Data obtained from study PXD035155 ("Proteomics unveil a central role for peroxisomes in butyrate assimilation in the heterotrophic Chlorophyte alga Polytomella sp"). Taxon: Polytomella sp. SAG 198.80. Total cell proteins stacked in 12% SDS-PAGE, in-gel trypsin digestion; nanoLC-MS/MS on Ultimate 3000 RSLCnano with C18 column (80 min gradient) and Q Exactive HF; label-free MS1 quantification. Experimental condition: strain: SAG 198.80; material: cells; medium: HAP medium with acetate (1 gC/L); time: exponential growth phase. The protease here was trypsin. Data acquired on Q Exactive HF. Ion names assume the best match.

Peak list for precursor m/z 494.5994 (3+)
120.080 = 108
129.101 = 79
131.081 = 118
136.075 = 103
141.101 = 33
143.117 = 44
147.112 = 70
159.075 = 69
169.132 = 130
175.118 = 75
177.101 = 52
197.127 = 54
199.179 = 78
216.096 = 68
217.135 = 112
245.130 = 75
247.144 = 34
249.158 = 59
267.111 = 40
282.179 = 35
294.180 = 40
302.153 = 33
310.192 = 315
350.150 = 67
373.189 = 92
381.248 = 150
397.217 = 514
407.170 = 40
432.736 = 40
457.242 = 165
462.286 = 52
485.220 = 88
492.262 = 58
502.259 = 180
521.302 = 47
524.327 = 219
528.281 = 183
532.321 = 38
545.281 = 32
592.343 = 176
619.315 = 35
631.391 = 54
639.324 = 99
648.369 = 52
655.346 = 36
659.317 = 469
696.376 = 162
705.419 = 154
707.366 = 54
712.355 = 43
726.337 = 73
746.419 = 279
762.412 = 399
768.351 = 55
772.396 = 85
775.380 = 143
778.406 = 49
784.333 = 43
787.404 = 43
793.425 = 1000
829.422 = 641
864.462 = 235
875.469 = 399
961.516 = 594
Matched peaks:
175.118,y1
524.327,y4
696.376,y6
793.425,y7
397.217,y7^2+
864.462,y8
432.736,y8^2+
961.516,y9
245.130,b2
217.135,a2
282.179,internal LPA
619.315,internal PGDHVL
136.075,Y immonium
Sequences that fit:
1. IMYLPAPGDHVLR 99%
Mods: none | Molecular formula: C68H108N18O17S | Precursor mass error: -6.5 ppm | Matched intensity: 35% | Bonds covered: 7 of 12 | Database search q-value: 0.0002 | Precursor neutral mass: 1480.776 Da